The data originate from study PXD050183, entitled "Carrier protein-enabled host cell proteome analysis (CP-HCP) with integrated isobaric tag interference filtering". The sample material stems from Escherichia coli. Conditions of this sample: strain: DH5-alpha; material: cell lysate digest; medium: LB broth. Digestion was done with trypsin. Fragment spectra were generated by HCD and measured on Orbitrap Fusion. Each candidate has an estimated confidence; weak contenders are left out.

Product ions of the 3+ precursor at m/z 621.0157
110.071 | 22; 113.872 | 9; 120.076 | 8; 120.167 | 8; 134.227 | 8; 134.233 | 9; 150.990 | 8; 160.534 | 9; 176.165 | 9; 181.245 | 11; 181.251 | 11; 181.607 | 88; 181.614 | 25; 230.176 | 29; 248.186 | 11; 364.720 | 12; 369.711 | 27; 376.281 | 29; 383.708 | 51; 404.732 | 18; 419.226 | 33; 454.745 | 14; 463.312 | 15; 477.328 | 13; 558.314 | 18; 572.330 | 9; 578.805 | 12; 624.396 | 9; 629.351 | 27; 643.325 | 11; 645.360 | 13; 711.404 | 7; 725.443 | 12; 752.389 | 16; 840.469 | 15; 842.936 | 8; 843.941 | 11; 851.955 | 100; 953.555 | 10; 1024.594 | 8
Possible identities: {"[TMT6plex]-QAEAHAAIDTFTK[TMT6plex]": "99%"}
PTMs: a TMT 6/10/11-plex tag on the N-terminus and a TMT 6/10/11-plex tag on K13
Elemental formula: C77[13C]8H135N19[15N]2O25
Error: +5.7 ppm
Intensity explained: 34%
Bonds covered: 10 of 12
From protein: Transcription termination/antitermination protein NusA (nusA, P0AFF8)
Protein positions: 349-361
Cleavage: one end was not made by the enzyme
Order not fixed by the main ion series: Q1-E3
Fragment ions:
| m/z | ion |
|---|---|
| 110.071 | Imm-H |
| 376.281 | y1 |
| 383.708 | b5++ |
| 419.226 | b6++ |
| 454.745 | b7++ |
| 477.328 | y2 |
| 558.314 | b3 |
| 624.396 | y3 |
| 629.351 | b4 |
| 725.443 | y4 |
| 840.469 | y5 |
| 953.555 | y6 |
| 1024.594 | y7 |